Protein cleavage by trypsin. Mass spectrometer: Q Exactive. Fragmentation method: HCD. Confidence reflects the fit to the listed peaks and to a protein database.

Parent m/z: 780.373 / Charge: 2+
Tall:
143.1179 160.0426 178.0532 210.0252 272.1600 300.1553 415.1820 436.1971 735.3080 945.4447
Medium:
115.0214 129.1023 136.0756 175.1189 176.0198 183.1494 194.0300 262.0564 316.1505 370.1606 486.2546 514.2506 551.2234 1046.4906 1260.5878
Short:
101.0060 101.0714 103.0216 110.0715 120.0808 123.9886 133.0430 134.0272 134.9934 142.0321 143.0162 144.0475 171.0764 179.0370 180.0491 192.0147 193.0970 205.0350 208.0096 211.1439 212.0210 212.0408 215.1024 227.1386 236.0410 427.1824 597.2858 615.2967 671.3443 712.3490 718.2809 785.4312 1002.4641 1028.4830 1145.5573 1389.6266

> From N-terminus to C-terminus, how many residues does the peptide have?
Residue count: 13.

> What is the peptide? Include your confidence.
(cam)-IEDVTPIPSDC(cam)TR [fairly confident, 85%]

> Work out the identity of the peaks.
  143.1179 a1+
  415.1820 b3+
  945.4447 y8+
  436.1971 y3+
  272.1600 a2+
  735.3080 y6+
  300.1553 b2+
  1046.4906 y9+
  1260.5878 y11+
  514.2506 b4+
  175.1189 y1+
  551.2234 y4+
  316.1505 int(DVT)
  183.1494 int(PI-CO)
  486.2546 a4+
  1145.5573 y10+
  615.2967 b5+
  1389.6266 y12+
  718.2809 y6-NH3+
  133.0430 C(cam) immonium
  215.1024 int(DV)
  597.2858 b5-H2O+
  1028.4830 y9-H2O+
  211.1439 int(PI)
  712.3490 b6+

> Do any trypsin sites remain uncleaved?
Zero.

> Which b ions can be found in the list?
b2, b3, b4, b5 and b6.

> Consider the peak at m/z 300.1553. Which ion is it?
m/z 300.1553: b2+, the first 2 residues (IE), charge 1+.